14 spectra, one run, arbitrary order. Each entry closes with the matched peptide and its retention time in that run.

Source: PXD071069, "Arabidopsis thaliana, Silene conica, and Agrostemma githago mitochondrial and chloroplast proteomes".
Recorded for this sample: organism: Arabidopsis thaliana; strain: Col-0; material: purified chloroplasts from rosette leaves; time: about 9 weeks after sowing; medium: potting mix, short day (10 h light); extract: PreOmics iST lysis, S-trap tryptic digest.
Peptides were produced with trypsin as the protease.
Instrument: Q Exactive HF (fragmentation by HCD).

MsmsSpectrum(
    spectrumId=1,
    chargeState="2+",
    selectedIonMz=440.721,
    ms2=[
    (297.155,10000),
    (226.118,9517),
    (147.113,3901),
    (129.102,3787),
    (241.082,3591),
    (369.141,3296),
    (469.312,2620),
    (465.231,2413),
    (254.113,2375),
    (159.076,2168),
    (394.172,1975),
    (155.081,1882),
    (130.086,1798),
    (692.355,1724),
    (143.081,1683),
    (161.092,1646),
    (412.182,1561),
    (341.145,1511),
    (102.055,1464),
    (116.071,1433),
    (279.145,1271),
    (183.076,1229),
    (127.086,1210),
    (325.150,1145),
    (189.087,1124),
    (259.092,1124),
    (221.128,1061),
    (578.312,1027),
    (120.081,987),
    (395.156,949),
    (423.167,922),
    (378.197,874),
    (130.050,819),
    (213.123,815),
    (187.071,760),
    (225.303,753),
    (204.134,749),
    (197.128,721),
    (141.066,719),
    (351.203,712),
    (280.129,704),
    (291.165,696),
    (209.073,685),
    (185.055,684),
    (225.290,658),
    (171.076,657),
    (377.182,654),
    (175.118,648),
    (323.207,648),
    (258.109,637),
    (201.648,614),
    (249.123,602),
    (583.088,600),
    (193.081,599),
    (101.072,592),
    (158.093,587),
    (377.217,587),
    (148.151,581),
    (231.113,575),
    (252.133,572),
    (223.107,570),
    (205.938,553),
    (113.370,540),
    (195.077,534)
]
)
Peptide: STNLSSSGK
Posterior probability: 0.99
Matched peaks: 129.102 [y1-H2O]; 130.086 [y1-NH3]; 147.113 [y1]; 161.092 [a2]; 171.076 [b2-H2O]; 189.087 [b2]; 204.134 [y2]; 291.165 [y3]; 378.197 [y4]; 465.231 [y5]; 578.312 [y6]; 692.355 [y7]
RT (min): 5.0

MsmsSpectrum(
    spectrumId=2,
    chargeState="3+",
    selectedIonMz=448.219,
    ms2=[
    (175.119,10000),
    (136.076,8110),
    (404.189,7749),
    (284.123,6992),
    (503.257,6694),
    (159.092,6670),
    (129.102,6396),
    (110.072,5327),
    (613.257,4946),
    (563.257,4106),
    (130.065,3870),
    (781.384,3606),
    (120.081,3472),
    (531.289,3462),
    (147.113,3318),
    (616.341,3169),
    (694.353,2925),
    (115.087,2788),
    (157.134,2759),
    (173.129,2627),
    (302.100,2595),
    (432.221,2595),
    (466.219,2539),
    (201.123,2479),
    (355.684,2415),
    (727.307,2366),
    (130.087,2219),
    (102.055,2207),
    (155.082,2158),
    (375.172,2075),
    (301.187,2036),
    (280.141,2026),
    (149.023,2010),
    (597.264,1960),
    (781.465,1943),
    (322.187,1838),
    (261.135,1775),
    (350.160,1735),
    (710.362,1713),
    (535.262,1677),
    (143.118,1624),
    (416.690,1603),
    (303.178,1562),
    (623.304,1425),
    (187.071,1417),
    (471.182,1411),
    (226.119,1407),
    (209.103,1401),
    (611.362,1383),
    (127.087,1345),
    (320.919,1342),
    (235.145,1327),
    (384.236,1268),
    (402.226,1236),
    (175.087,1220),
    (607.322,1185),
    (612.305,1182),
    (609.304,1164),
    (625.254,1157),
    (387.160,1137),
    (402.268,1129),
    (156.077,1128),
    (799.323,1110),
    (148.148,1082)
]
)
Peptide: LAHM(+15.99)EELVNDR
Posterior probability: 0.99
Matched peaks: 102.055 [E immonium]; 110.072 [H immonium]; 157.134 [a2]; 175.119 [y1]; 322.187 [b3]; 387.160 [y3-NH3]; 404.189 [y3]; 503.257 [y4]; 616.341 [y5]; 727.307 [b6]
RT (min): 25.0

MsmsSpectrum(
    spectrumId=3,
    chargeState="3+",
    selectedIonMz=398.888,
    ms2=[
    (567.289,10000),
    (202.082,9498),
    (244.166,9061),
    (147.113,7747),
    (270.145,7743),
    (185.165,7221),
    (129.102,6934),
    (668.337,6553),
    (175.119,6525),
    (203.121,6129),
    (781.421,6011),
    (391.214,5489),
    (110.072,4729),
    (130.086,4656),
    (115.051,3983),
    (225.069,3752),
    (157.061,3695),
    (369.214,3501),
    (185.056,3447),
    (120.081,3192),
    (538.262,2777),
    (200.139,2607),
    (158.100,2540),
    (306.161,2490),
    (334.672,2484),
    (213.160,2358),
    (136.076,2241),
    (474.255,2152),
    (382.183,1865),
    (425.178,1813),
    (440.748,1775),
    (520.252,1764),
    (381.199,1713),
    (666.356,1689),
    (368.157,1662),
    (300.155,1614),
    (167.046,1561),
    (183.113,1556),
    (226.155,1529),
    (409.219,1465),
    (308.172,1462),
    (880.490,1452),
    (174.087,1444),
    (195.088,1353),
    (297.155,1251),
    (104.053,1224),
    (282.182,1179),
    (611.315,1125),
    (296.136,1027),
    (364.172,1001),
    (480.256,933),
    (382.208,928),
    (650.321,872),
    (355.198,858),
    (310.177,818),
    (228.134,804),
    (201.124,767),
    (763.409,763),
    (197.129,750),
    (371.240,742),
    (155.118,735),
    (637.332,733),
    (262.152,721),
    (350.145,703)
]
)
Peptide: SNIVLGHTEPK
Posterior probability: 0.99
Matched peaks: 110.072 [H immonium]; 129.102 [y1-H2O]; 130.086 [y1-NH3]; 147.113 [y1]; 174.087 [a2]; 185.056 [b2-NH3]; 185.165 [int(IV-CO)]; 195.088 [int(GH)]; 200.139 [int(NI-CO)]; 202.082 [b2]; 213.160 [int(IV)]; 226.155 [y2-H2O]; 228.134 [int(NI)]; 244.166 [y2]; 296.136 [int(GHT)]; 297.155 [b3-H2O]; 306.161 [y5(2+)]; 308.172 [int(LGH)]; 334.672 [y6(2+)]; 350.145 [int(HTE-H2O)]; 355.198 [y3-H2O]; 368.157 [int(HTE)]; 382.208 [y7-H2O(2+)]; 391.214 [y7(2+)]; 409.219 [int(LGHT)]; 425.178 [int(GHTE)]; 440.748 [y8(2+)]; 474.255 [y4]; 611.315 [y5]; 650.321 [y6-H2O]; 668.337 [y6]; 763.409 [y7-H2O]; 781.421 [y7]; 880.490 [y8]
RT (min): 30.7

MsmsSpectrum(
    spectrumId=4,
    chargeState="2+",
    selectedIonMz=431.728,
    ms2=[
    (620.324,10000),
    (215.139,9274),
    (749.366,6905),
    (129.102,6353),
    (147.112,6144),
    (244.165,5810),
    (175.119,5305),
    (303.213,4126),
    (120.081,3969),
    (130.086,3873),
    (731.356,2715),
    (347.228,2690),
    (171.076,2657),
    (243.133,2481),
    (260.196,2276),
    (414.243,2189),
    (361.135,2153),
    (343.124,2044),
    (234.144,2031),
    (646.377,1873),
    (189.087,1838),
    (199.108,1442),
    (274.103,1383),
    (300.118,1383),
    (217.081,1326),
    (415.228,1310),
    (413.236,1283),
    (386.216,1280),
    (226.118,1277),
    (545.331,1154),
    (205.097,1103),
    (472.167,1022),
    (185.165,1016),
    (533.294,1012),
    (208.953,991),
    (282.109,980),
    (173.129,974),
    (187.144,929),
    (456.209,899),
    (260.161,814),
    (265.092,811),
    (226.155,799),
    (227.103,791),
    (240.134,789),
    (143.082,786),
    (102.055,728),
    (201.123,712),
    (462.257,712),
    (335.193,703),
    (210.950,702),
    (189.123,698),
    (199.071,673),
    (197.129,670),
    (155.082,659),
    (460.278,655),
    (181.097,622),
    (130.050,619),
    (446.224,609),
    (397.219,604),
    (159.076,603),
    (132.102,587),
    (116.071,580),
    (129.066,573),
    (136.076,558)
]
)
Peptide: IESADSIK
Posterior probability: 0.99
Matched peaks: 102.055 [E immonium]; 129.102 [y1-H2O]; 130.086 [y1-NH3]; 147.112 [y1]; 215.139 [a2]; 243.133 [b2]; 260.196 [y2]; 274.103 [int(SAD)]; 347.228 [y3]; 361.135 [int(SADS)]; 462.257 [y4]; 533.294 [y5]; 620.324 [y6]; 731.356 [y7-H2O]; 749.366 [y7]
RT (min): 14.6

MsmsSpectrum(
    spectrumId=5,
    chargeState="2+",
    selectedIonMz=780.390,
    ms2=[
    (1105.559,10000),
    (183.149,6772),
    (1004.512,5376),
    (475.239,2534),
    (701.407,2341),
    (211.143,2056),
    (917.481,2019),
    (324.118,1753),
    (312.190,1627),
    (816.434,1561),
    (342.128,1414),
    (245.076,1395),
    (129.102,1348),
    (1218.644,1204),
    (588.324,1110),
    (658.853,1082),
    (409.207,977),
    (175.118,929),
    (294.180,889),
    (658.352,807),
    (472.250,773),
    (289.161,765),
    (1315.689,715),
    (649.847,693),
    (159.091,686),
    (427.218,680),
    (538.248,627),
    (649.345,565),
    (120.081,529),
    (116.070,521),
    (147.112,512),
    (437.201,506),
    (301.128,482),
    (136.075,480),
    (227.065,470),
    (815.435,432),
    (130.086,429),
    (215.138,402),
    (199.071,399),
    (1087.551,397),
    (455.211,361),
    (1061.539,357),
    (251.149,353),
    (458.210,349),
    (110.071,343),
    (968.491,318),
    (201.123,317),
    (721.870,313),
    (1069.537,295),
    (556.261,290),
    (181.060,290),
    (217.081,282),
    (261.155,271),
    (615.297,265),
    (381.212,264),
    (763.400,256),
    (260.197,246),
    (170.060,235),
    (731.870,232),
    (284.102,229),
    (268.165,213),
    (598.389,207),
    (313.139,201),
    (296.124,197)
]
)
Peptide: EDPITSTDLIWNR
Posterior probability: 0.99
Matched peaks: 159.091 [W immonium]; 175.118 [y1]; 183.149 [int(PI-CO)]; 211.143 [int(PI)]; 215.138 [int(IT)]; 217.081 [a2]; 227.065 [b2-H2O]; 245.076 [b2]; 289.161 [y2]; 294.180 [int(PIT-H2O)]; 301.128 [int(WN)]; 312.190 [int(PIT)]; 324.118 [b3-H2O]; 342.128 [b3]; 427.218 [a4]; 437.201 [b4-H2O]; 455.211 [b4]; 458.210 [y3-NH3]; 475.239 [y3]; 538.248 [b5-H2O]; 556.261 [b5]; 588.324 [y4]; 615.297 [int(PITSTD)]; 649.345 [y11-H2O(2+)]; 649.847 [y11-H2O(2+) isotope]; 658.352 [y11(2+)]; 658.853 [y11(2+) isotope]; 701.407 [y5]; 816.434 [y6]; 917.481 [y7]; 1004.512 [y8]; 1087.551 [y9-H2O]; 1105.559 [y9]; 1218.644 [y10]; 1315.689 [y11]
RT (min): 108.5

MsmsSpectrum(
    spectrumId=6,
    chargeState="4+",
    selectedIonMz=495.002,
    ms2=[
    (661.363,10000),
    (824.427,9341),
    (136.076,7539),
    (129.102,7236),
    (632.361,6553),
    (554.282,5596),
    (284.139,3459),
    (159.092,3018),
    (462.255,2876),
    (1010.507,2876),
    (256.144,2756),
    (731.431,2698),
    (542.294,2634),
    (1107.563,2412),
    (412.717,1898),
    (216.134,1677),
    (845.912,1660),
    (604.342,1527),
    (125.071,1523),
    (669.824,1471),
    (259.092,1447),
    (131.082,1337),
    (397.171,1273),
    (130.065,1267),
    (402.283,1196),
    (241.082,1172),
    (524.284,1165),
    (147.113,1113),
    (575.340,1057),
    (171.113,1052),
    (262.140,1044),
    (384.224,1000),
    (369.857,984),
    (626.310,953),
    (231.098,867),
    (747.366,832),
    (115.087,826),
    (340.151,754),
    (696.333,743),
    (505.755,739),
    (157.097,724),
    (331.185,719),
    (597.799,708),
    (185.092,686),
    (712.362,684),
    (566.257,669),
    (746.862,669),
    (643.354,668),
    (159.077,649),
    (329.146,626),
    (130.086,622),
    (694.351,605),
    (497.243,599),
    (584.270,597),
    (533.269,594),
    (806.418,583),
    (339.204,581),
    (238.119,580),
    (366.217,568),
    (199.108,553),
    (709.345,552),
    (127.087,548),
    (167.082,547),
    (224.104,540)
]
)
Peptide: ASKPTGPSGSPWYGSDRVK
Posterior probability: 0.99
Matched peaks: 129.102 [y1-H2O]; 130.086 [y1-NH3]; 131.082 [a2]; 136.076 [Y immonium]; 147.113 [y1]; 157.097 [int(PS-CO)]; 159.077 [b2]; 159.092 [W immonium]; 167.082 [int(PS-H2O)]; 171.113 [int(PT-CO)]; 185.092 [int(PS)]; 199.108 [int(PT)]; 216.134 [int(SK)]; 256.144 [int(PW-CO)]; 284.139 [int(PW)]; 329.146 [int(PSGS)]; 331.185 [y6(2+)]; 366.217 [b4-H2O]; 369.857 [y9(3+)]; 384.224 [b4]; 402.283 [y3]; 412.717 [y7(2+)]; 497.243 [y8-NH3(2+)]; 505.755 [y8(2+)]; 524.284 [b6-H2O]; 542.294 [b6]; 554.282 [y9(2+)]; 597.799 [y10(2+)]; 604.342 [y5]; 626.310 [y11(2+)]; 643.354 [y6-H2O]; 661.363 [y6]; 669.824 [y12(2+)]; 709.345 [b8-NH3]; 746.862 [y14(2+)]; 747.366 [y14(2+) isotope]; 806.418 [y7-H2O]; 824.427 [y7]; 845.912 [y16(2+)]; 1010.507 [y8]; 1107.563 [y9]
Further peaks fit a co-eluting peptide: EEVGLSLDK/2 at m/z 495.26, with 259.092 [b2]; 262.140 [y2]; 462.255 [y4]; 575.340 [y5]; 632.361 [y6]; 731.431 [y7]
RT (min): 47.7

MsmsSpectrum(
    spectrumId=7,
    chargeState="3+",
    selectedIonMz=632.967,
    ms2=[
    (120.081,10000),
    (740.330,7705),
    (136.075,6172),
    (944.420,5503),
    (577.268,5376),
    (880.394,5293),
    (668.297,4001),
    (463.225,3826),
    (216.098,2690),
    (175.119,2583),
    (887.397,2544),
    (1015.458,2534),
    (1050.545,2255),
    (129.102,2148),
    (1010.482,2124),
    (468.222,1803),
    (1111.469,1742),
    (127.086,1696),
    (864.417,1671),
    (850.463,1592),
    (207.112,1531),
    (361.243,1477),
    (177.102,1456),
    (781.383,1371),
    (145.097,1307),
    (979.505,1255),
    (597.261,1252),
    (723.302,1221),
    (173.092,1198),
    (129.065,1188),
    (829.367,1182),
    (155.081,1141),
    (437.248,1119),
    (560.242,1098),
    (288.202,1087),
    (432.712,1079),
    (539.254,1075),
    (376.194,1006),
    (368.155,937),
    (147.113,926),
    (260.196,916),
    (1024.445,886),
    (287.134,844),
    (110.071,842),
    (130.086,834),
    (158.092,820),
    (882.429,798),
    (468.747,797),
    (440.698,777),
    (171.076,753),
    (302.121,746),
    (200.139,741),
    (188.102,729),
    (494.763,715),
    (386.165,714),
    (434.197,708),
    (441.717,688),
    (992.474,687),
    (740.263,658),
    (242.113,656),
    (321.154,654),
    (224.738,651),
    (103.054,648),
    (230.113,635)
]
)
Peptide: TASHAAELTAGFYNSSNR
Posterior probability: 0.99
Matched peaks: 110.071 [H immonium]; 120.081 [F immonium]; 129.065 [int(AG)]; 136.075 [Y immonium]; 145.097 [a2]; 155.081 [b2-H2O]; 158.092 [y1-NH3]; 173.092 [b2]; 175.119 [y1]; 230.113 [int(TAG)]; 242.113 [b3-H2O]; 376.194 [y3]; 432.712 [b9-H2O(2+)]; 441.717 [b9(2+)]; 463.225 [y4]; 468.222 [b5]; 539.254 [b6]; 560.242 [y5-NH3]; 577.268 [y5]; 668.297 [b7]; 723.302 [y6-NH3]; 740.330 [y6]; 781.383 [b8]; 864.417 [b9-H2O]; 882.429 [b9]; 887.397 [y7]; 944.420 [y8]; 992.474 [b11-H2O]; 1010.482 [b11]; 1015.458 [y9]
RT (min): 59.9

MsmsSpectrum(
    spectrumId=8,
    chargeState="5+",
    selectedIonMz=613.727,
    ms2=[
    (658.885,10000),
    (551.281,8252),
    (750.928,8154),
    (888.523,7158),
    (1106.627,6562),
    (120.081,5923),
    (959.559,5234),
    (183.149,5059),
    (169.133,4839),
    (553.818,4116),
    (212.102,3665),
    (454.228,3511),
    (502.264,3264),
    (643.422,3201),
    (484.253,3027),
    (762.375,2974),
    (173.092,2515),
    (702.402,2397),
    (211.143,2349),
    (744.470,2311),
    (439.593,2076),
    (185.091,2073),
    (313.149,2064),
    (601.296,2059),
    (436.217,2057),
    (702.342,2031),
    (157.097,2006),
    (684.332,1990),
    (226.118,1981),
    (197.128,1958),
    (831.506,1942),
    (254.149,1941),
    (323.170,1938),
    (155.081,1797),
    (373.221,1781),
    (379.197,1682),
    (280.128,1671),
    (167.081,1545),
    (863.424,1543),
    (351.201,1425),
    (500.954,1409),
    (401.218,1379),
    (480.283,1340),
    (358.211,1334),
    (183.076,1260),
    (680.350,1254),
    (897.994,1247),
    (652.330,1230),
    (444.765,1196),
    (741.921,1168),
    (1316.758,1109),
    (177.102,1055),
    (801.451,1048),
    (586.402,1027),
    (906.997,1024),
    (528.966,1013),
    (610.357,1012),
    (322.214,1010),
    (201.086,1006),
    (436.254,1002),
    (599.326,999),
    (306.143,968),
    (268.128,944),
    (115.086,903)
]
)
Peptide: EAPVGFTPPQLDPNTPSPIFAGSTGGLLRK
Posterior probability: 0.99
Matched peaks: 120.081 [F immonium]; 157.097 [int(VG)]; 167.081 [int(PS-H2O)]; 169.133 [int(PV-CO)]; 173.092 [a2]; 183.076 [b2-H2O]; 183.149 [int(PI-CO)]; 185.091 [int(PS)]; 197.128 [int(PV)]; 201.086 [b2]; 211.143 [int(PI)]; 212.102 [int(PN)]; 226.118 [int(PQ)]; 254.149 [int(PVG)]; 280.128 [b3-H2O]; 306.143 [int(GFT)]; 313.149 [int(PNT)]; 322.214 [y6(2+)]; 323.170 [int(PPQ)]; 358.211 [int(PIF)]; 379.197 [b4-H2O]; 401.218 [int(PVGF)]; 436.217 [b5-H2O]; 436.254 [y9-NH3(2+)]; 439.593 [y13(3+)]; 444.765 [y9(2+)]; 454.228 [b5]; 480.283 [y10(2+)]; 500.954 [y15(3+)]; 502.264 [int(PVGFT)]; 551.281 [int(PPQLD)]; 553.818 [y11(2+)]; 586.402 [y5]; 601.296 [b6]; 610.357 [y12(2+)]; 643.422 [y6]; 658.885 [y13(2+)]; 684.332 [b7-H2O]; 702.342 [b7]; 702.402 [y14(2+)]; 741.921 [y15-H2O(2+)]; 744.470 [y7]; 750.928 [y15(2+)]; 801.451 [y16(2+)]; 831.506 [y8]; 888.523 [y9]; 897.994 [y18-H2O(2+)]; 906.997 [y18(2+)]; 959.559 [y10]; 1106.627 [y11]; 1316.758 [y13]
RT (min): 120.6

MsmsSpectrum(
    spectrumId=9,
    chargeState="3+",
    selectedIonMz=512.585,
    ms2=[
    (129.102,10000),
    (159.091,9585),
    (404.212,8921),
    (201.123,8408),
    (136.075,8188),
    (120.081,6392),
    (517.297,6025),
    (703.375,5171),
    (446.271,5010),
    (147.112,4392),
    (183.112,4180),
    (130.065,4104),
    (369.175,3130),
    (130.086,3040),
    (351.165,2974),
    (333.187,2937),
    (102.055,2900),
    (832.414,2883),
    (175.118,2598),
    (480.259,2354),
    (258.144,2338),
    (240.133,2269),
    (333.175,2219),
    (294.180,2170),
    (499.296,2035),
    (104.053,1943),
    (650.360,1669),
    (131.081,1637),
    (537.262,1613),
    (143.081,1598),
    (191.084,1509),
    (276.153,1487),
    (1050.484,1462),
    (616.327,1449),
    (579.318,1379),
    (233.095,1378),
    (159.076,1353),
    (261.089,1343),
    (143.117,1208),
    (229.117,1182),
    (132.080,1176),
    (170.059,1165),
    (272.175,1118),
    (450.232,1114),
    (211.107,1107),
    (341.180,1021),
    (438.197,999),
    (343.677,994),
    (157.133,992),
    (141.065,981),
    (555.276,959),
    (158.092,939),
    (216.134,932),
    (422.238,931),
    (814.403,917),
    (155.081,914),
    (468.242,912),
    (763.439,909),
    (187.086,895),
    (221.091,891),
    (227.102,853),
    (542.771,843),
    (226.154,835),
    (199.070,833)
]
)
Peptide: EVGTVSMEWLAGEK
Posterior probability: 0.99
Matched peaks: 102.055 [a1]; 104.053 [M immonium]; 129.102 [y1-H2O]; 130.086 [y1-NH3]; 131.081 [int(GT-CO)]; 141.065 [int(GT-H2O)]; 147.112 [y1]; 159.076 [int(GT)]; 159.091 [W immonium]; 201.123 [a2]; 211.107 [b2-H2O]; 229.117 [b2]; 233.095 [int(ME-CO)]; 258.144 [a3]; 261.089 [int(ME)]; 276.153 [y2]; 333.175 [y3]; 343.677 [y6-NH3(2+)]; 369.175 [b4-H2O]; 404.212 [y4]; 468.242 [b5-H2O]; 517.297 [y5]; 555.276 [b6-H2O]; 703.375 [y6]; 814.403 [y7-H2O]; 832.414 [y7]; 1050.484 [y9]
RT (min): 108.4

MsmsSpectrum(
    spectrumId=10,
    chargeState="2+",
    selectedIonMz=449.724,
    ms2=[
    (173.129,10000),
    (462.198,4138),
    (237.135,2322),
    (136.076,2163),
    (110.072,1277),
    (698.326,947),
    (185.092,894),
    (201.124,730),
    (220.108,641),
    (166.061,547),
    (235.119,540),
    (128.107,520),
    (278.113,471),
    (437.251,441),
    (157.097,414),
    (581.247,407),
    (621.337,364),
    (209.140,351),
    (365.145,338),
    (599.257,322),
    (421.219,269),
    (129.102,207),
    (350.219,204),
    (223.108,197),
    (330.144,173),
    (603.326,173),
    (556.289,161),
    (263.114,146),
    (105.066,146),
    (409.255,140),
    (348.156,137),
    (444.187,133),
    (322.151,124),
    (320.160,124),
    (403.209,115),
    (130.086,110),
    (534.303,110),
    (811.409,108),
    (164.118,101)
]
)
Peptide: SLNYVM(+15.99)R
Posterior probability: 0.98
Matched peaks: 136.076 [Y immonium]; 173.129 [a2]; 201.124 [b2]; 278.113 [int(NY)]; 322.151 [y2]; 403.209 [y3-H2O]; 421.219 [y3]; 698.326 [y5]; 811.409 [y6]
RT (min): 30.0

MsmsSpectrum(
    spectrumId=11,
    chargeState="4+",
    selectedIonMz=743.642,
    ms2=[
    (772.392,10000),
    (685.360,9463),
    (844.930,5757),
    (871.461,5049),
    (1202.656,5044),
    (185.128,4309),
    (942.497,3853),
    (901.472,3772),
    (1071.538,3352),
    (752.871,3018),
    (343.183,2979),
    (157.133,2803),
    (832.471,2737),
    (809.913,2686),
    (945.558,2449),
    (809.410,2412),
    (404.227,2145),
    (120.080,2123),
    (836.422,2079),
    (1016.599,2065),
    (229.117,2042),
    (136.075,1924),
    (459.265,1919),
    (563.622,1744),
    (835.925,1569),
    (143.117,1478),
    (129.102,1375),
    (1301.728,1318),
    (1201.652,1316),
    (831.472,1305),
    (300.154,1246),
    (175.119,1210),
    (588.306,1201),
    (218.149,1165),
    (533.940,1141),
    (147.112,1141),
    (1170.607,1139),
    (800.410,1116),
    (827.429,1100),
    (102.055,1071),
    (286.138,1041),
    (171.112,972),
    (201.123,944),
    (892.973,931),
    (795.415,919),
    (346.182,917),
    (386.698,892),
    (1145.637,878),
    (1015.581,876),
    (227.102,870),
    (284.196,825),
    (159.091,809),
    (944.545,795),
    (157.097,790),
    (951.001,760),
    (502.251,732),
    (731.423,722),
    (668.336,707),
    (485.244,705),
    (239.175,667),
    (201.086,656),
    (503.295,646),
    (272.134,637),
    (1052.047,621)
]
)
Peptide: DRVNKVDLYENGTIAIVEAVSPELGNR
Posterior probability: 0.99
Matched peaks: 102.055 [E immonium]; 136.075 [Y immonium]; 143.117 [int(AV-CO)]; 157.133 [int(IA-CO)]; 171.112 [int(AV)]; 175.119 [y1]; 185.128 [int(IA)]; 201.086 [int(EA)]; 201.123 [int(DL-CO)]; 227.102 [int(PE)]; 229.117 [int(DL)]; 272.134 [b2]; 284.196 [int(AIV)]; 300.154 [int(VEA)]; 343.183 [y6(2+)]; 346.182 [y3]; 386.698 [y7(2+)]; 459.265 [y4]; 485.244 [b4]; 502.251 [b13(3+)]; 563.622 [b15(3+)]; 588.306 [y5]; 668.336 [y6-NH3]; 685.360 [y6]; 752.871 [b13(2+)]; 772.392 [y7]; 795.415 [b22(3+)]; 800.410 [b14-H2O(2+)]; 809.410 [b14(2+)]; 809.913 [b14(2+) isotope]; 827.429 [b7]; 835.925 [b15-H2O(2+)]; 836.422 [b15-NH3(2+)]; 844.930 [b15(2+)]; 871.461 [y8]; 901.472 [b16(2+)]; 942.497 [y9]; 951.001 [b17(2+)]; 1071.538 [y10]; 1170.607 [y11]
RT (min): 122.6

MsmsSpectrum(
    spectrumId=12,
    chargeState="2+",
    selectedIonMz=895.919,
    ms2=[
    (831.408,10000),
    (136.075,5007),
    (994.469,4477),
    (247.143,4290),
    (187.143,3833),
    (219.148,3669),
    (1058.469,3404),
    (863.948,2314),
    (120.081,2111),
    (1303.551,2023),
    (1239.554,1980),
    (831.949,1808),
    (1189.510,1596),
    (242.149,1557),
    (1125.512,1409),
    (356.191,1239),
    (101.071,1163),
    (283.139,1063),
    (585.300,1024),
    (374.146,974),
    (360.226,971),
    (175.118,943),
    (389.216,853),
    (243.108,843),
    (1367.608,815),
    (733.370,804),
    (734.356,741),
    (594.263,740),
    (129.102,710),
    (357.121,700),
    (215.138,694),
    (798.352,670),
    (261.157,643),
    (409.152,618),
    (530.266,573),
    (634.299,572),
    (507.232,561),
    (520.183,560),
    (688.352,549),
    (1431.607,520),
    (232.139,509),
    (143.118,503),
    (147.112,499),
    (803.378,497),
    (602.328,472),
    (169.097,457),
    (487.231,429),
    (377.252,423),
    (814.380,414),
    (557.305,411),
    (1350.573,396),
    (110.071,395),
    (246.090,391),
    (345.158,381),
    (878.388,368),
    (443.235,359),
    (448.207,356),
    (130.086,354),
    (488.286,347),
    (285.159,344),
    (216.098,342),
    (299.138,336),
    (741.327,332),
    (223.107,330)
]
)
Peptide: VFLQNMYPGFSGAM(+15.99)GR
Posterior probability: 0.99
Matched peaks: 101.071 [Q immonium]; 120.081 [F immonium]; 136.075 [Y immonium]; 175.118 [y1]; 216.098 [int(SGA)]; 219.148 [a2]; 232.139 [y2]; 247.143 [b2]; 356.191 [int(LQN)]; 360.226 [b3]; 374.146 [int(QNM)]; 389.216 [int(FLQ)]; 409.152 [int(NMY)]; 443.235 [y5-CH4SO]; 448.207 [y9(2+)]; 487.231 [int(LQNM)]; 488.286 [b4]; 507.232 [y5]; 530.266 [y6-CH4SO]; 585.300 [b5-NH3]; 594.263 [y6]; 602.328 [b5]; 733.370 [b6]; 734.356 [y8-CH4SO]; 741.327 [y7]; 798.352 [y8]; 831.408 [y9-CH4SO]; 994.469 [y10-CH4SO]; 1058.469 [y10]; 1125.512 [y11-CH4SO]; 1189.510 [y11]; 1239.554 [y12-CH4SO]; 1303.551 [y12]; 1367.608 [y13-CH4SO]; 1431.607 [y13]
RT (min): 109.9

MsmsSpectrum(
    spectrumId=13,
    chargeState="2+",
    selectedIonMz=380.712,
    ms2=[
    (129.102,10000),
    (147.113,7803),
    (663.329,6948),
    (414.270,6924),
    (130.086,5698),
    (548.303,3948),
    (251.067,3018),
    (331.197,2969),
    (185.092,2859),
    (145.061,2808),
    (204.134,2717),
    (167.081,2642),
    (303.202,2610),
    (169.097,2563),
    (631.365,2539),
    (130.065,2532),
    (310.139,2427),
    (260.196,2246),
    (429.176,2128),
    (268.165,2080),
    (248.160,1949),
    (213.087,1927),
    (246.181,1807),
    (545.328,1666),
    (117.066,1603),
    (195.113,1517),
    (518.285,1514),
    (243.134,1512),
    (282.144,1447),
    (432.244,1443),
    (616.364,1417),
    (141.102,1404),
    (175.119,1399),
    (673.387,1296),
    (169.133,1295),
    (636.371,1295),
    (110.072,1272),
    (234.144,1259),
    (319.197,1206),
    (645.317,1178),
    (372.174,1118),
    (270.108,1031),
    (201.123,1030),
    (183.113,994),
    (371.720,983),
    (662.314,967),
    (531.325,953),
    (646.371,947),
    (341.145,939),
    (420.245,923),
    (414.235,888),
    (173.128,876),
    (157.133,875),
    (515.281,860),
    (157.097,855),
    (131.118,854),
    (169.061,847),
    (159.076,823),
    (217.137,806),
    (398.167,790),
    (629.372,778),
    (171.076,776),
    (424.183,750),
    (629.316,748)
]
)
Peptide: SGALEVGK
Posterior probability: 0.99
Matched peaks: 117.066 [a2]; 129.102 [y1-H2O]; 130.086 [y1-NH3]; 145.061 [b2]; 147.113 [y1]; 204.134 [y2]; 303.202 [y3]; 414.235 [y4-H2O]; 432.244 [y4]; 545.328 [y5]; 616.364 [y6]; 673.387 [y7]
RT (min): 16.3

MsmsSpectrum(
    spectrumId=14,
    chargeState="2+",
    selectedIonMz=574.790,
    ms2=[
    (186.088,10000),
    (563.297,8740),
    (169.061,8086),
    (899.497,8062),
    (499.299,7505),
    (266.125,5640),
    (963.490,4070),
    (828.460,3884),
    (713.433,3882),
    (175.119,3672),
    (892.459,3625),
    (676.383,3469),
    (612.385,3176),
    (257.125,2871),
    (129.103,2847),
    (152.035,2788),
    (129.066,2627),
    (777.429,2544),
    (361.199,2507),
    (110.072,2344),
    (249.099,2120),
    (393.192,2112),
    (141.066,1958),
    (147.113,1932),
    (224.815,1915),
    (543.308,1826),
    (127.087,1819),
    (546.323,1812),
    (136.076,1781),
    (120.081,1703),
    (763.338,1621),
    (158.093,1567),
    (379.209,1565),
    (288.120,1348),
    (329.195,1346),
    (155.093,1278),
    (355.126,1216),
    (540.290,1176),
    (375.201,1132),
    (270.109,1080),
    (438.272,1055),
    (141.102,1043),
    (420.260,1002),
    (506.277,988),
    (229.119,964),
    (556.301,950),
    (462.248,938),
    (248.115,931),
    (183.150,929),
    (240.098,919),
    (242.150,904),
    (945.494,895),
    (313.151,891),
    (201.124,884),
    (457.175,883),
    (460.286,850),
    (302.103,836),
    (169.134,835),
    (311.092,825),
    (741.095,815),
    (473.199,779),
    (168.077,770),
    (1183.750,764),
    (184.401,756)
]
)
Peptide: GQADTIGIAM(+15.99)R
Posterior probability: 0.99
Matched peaks: 158.093 [a2]; 168.077 [b2-H2O]; 169.061 [b2-NH3]; 175.119 [y1]; 186.088 [b2]; 240.098 [b3-NH3]; 242.150 [int(GIA)]; 257.125 [b3]; 270.109 [int(ADT-H2O)]; 288.120 [int(ADT)]; 329.195 [y3-CH4SO]; 355.126 [b4-NH3]; 393.192 [y3]; 473.199 [b5]; 499.299 [y5-CH4SO]; 506.277 [y4]; 563.297 [y5]; 612.385 [y6-CH4SO]; 676.383 [y6]; 713.433 [y7-CH4SO]; 777.429 [y7]; 828.460 [y8-CH4SO]; 892.459 [y8]; 899.497 [y9-CH4SO]; 963.490 [y9]
RT (min): 33.0